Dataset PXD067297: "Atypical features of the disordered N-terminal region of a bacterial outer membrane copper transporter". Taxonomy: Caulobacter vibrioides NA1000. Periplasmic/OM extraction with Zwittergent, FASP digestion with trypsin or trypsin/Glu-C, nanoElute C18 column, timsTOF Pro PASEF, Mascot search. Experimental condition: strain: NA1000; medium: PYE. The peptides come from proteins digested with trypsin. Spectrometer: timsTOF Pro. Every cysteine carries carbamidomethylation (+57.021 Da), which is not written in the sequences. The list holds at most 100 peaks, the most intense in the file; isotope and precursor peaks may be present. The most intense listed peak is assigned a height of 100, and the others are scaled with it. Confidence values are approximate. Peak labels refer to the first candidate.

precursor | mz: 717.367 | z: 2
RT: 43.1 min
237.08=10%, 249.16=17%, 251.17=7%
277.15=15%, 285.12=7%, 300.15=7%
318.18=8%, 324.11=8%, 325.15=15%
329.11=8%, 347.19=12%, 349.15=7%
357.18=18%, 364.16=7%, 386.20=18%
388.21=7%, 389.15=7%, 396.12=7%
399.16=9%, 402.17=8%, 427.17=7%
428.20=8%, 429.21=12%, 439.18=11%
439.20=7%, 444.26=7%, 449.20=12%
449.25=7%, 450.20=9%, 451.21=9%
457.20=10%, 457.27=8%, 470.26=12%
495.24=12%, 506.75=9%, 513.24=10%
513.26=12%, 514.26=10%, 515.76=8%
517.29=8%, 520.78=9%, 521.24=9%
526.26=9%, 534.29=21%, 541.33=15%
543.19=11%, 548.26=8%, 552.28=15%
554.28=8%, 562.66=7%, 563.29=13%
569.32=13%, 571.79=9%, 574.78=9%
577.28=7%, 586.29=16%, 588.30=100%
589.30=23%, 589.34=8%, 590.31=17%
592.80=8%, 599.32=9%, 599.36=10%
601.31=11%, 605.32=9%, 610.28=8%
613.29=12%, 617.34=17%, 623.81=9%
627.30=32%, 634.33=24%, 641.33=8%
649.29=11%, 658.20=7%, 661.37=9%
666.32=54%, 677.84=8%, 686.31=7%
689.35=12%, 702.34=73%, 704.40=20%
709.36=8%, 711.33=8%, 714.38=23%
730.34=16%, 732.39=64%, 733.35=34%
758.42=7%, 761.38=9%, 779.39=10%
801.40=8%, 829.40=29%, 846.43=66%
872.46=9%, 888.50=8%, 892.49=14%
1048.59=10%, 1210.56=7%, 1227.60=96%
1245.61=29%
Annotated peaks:
- 347.19: y(4)
- 588.30: y(7) +PSG
- 702.34: y(8) +N
- 801.40: y(9) +V
- 872.46: y(10) +A
- 277.15: b(2) +YL
- 449.20: b(4) +GD
- 732.39: b(7) +LAV
- 846.43: b(8) +N
- 1245.61: b(13)
- 386.20: y(5)-H2O
- 714.38: b(7)-H2O
- 829.40: b(8)-NH3
- 1227.60: b(13)-H2O
- 249.16: a(2)
- 300.15: DLA internal
- 357.18: GDLA internal
- 513.26: PSGTGL internal
- 589.30: y(7) M+1
- 590.31: y(7) M+2
Peptide matches: {"YLGDLAVNPSGTGLG": "very strong, 99%"}
Modified residues: none | Molecular formula: C63H100N16O22 | Monoisotopic mass: 1432.7198 Da | Matched intensity: 42% | Protein's organism: Caulobacter vibrioides | Precursor neutral mass: 1432.719 Da | Residues whose order the peaks leave open: Y1-L2, G3-D4, P9-G11, T12-G13, L14-G15